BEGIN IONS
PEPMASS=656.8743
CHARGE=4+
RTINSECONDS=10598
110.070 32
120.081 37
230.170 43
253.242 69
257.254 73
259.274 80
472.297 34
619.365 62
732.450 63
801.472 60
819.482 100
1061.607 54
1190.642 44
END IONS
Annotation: b2 +(+229.16)-EL = 472.297 | b3 +F = 619.365 | b4 +L = 732.450 | b5 +S = 819.482 | b7 +LE = 1061.607 | b8 +E = 1190.642 | b5-H2O = 801.472 | immonium H = 110.070 | immonium F = 120.081 | whole tag = 230.170
Putative peptide: (+229.16)-ELFLSLEEVFHGC(+57.02)TK(+229.16)K(+229.16)
How sure: 90%
Molecular formula: C112[13C]12H197N24[15N]3O32S; Bond coverage: 6 of 15; Protein match: DnaJ homolog subfamily B member 13 (MGAL_10B056970, A0A8B6DBX9); Residues: 144-159; Species: Mytilus galloprovincialis; Precursor neutral mass: 2623.468 Da

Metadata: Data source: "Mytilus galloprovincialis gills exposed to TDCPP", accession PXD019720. Source organism: Mytilus galloprovincialis. Sample details: run type: fraction series; material: gills; mixed conditions: control, solvent control (acetone) and TDCPP 10 µg/L at 7 and 28 days; extract: high pH reversed-phase peptide fraction; fraction: fraction 7. The proteins underwent trypsin digestion. Instrument | LTQ Orbitrap Elite.